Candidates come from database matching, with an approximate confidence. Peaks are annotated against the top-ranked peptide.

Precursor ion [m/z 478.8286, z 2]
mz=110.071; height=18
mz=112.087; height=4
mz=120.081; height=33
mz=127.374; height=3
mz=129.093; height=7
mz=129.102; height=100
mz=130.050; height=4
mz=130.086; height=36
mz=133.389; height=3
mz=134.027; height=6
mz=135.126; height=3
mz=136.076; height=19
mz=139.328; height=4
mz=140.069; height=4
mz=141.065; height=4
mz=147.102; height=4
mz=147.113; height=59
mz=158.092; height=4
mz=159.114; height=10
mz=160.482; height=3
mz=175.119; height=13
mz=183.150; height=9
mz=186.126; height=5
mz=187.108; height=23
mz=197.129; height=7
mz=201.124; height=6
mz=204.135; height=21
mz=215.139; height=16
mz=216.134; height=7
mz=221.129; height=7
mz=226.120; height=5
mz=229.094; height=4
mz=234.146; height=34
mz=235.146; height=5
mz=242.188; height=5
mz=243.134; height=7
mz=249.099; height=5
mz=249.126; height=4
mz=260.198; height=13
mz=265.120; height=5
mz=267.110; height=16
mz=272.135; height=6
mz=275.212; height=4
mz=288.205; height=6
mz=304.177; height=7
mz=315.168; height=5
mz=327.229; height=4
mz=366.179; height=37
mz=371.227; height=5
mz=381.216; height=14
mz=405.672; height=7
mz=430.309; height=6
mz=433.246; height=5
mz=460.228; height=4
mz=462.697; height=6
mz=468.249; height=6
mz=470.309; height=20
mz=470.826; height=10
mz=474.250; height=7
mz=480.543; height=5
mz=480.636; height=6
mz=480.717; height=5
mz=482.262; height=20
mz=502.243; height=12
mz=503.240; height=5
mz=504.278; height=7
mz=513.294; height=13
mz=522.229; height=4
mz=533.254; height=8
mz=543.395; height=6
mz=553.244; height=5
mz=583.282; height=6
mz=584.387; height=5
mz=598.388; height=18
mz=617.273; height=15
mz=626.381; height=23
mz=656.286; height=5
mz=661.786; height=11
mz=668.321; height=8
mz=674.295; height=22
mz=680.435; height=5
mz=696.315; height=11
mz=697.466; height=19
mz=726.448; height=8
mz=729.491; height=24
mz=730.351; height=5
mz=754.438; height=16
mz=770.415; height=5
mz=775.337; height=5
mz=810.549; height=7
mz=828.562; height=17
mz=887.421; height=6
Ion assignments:
147.113 → y1 +K
260.198 → y2 +L
430.309 → y4 +AV
543.395 → y5 +L
729.491 → y6 +K[Carboxymethyl]
828.562 → y7 +V
598.388 → b5
697.466 → b6 +V
810.549 → b7 +L
129.102 → y1-H2O
130.086 → y1-NH3
242.188 → y2-H2O
680.435 → b6-NH3
Putative peptide: KVK[Carboxymethyl]LAVLK
Conf.: 75%
Observed mass: 955.643 Da

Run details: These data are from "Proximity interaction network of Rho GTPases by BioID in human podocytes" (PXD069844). Organism(s): Homo sapiens. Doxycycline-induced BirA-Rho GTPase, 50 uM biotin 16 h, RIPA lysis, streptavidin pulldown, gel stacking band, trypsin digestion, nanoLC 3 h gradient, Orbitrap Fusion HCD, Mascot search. Experimental condition: material: immortalized podocytes, streptavidin pulldown; treatment: BioID bait Rac1; genotype: nucleotide-free mutant. Proteins were subjected to digestion with trypsin. Spectrometer: Orbitrap Fusion.